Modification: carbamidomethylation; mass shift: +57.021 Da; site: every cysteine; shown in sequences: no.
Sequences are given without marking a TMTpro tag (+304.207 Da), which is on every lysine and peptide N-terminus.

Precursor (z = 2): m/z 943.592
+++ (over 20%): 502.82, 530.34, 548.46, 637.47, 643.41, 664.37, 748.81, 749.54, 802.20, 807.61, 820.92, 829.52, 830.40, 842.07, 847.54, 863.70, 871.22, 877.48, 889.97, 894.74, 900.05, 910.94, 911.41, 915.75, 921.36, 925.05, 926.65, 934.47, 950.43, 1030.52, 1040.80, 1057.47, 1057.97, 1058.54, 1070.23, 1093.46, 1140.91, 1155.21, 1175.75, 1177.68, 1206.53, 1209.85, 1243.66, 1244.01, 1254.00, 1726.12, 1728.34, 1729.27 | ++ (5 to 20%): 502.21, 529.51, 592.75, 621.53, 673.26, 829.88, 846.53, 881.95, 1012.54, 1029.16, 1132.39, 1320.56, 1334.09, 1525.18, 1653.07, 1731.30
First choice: GPALWPLPLSVK, 99%
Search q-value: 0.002
Measured neutral mass: 1885.169 Da
Assigned peaks: 637.47 y3, 847.54 y5, 1057.97 y7, 529.51 y7^2+, 1243.66 y8, 1525.18 y11, 530.34 b3, 643.41 b4, 829.52 b5, 926.65 b6, 502.21 a3, 934.47 precursor-18^2+

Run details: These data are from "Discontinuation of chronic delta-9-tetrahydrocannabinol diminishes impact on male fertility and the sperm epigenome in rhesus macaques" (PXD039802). The sample was sourced from Macaca mulatta. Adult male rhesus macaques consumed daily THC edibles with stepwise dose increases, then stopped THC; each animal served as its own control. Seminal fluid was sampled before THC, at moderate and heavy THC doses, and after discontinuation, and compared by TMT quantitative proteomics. Experimental condition: run type: fraction series; material: seminal fluid; mixed conditions: pre-THC, moderate THC, heavy THC and post-discontinuation samples plus pooled reference. Proteolysis was carried out with trypsin. Acquisition was done on Orbitrap Fusion. Fragment masses are of low resolution, good to about 0.5 m/z.